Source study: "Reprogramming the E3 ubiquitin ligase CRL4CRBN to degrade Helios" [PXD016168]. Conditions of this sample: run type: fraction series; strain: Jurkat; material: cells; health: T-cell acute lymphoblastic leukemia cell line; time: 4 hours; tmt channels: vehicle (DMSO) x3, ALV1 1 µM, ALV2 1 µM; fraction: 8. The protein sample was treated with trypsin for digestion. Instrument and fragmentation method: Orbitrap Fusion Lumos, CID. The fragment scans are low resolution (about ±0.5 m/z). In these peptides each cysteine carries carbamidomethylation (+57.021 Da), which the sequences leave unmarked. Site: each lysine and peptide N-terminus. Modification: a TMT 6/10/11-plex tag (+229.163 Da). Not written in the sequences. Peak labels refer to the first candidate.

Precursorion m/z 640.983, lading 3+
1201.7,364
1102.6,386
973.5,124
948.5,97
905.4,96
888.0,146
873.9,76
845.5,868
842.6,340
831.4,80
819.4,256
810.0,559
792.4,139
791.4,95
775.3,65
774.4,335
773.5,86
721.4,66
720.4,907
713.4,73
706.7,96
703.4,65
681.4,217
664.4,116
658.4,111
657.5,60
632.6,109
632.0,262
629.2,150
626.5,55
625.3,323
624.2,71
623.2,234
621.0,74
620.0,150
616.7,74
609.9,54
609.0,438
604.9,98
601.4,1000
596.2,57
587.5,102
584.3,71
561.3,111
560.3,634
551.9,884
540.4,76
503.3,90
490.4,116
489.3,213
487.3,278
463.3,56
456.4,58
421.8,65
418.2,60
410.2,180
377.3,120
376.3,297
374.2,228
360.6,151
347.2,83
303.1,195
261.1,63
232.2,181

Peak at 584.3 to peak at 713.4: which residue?
Subtraction gives 129.1, which matches the residue mass of glutamate (E) (129.0).

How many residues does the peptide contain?
The peptide has 15 residues.

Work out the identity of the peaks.
232.2 [y_2], 303.1 [y_3], 374.2 [y_4], 503.3 [y_5], 560.3 [y_6], 720.4 [y_7], 360.6 [y_7(2+)], 819.4 [y_8], 410.2 [y_8(2+)], 948.5 [y_9], 540.4 [y_10(2+)], 604.9 [y_11(2+)], 456.4 [b_2], 584.3 [b_3], 713.4 [b_4], 842.6 [b_5], 421.8 [b_5(2+)], 973.5 [b_6], 487.3 [b_6(2+)], 1102.6 [b_7], 551.9 [b_7(2+)], 1201.7 [b_8], 601.4 [b_8(2+)], 681.4 [b_9(2+)], 774.4 [b_11(2+)], 810.0 [b_12(2+)], 845.5 [b_13(2+)], 873.9 [b_14(2+)], 703.4 [y_7-NH3], 561.3 [y_6 iso1], 721.4 [y_7 iso1]

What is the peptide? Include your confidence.
LIQEEMEVCGEAAGR
Assignment confidence: 99%